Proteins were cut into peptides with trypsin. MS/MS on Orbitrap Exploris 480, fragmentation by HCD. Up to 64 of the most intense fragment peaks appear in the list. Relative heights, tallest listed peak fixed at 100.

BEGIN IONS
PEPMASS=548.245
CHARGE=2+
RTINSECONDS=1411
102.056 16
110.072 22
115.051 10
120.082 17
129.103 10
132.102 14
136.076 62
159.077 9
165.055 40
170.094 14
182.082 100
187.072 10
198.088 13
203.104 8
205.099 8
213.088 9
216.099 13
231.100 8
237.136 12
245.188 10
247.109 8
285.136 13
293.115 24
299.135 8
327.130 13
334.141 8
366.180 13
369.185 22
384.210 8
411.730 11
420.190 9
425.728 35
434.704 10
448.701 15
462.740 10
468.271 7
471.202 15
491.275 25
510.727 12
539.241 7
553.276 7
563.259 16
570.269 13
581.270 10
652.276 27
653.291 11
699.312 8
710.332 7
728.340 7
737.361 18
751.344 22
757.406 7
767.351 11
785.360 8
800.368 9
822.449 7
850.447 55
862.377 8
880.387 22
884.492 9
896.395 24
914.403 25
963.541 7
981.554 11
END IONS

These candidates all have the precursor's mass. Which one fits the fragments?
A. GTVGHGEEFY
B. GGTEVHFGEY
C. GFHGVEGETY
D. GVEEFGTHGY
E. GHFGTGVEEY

It is B, GGTEVHFGEY.

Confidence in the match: almost certain, 99%
Ion assignments: {"imm(E)": 102.056, "imm(H)": 110.072, "b2": 115.051, "imm(F)": 120.082, "imm(Y)": 136.076, "internal GT": 159.077, "y1": 182.082, "internal GE": 187.072, "b3-H2O": 198.088, "internal TE-CO": 203.104, "internal FG": 205.099, "internal TE-H2O": 213.088, "b3": 216.099, "internal TE": 231.100, "internal VH": 237.136, "internal HF": 285.136, "y2-H2O": 293.115, "b4-H2O": 327.130, "internal FGE": 334.141, "internal EVH": 366.180, "b9-H2O(2+)": 448.701, "internal HFGE": 471.202, "y9-H2O(2+)": 510.727, "precursor-H2O(2+)": 539.241, "a6": 553.276, "b6-H2O": 563.259, "b6": 581.270, "y5": 652.276, "b7-H2O": 710.332, "b7": 728.340, "y6": 751.344, "b8-H2O": 767.351, "b8": 785.360, "y7-H2O": 862.377, "y7": 880.387, "b9-H2O": 896.395, "b9": 914.403}